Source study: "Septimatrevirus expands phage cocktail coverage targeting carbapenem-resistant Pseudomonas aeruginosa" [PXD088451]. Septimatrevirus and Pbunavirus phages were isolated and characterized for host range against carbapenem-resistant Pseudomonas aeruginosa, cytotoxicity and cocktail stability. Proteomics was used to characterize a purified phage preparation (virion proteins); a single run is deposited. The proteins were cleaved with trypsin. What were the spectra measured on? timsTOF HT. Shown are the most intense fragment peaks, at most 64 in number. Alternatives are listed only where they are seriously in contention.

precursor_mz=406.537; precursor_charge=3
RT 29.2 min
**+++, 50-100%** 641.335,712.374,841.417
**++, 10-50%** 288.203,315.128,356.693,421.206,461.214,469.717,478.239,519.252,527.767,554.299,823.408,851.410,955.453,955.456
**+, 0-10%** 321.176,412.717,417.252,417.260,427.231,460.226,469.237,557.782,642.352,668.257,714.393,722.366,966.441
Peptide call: YVNEASHELR
How sure: 99%
Molecular formula: C52H80N16O18 | Explained intensity: 76% | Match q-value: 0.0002 | Observed mass: 1216.589 Da
Labelled peaks: 288.203 is y2, 417.252 is y3, 554.299 is y4, 641.335 is y5, 321.176 is y5^2, 712.374 is y6, 356.693 is y6^2, 841.417 is y7, 421.206 is y7^2, 955.456 is y8, 478.239 is y8^2, 527.767 is y9^2, 823.408 is y7-H2O, 469.237 is y8-H2O^2, 469.717 is y8-NH3^2, 519.252 is y9-NH3^2, 315.128 is internal NEA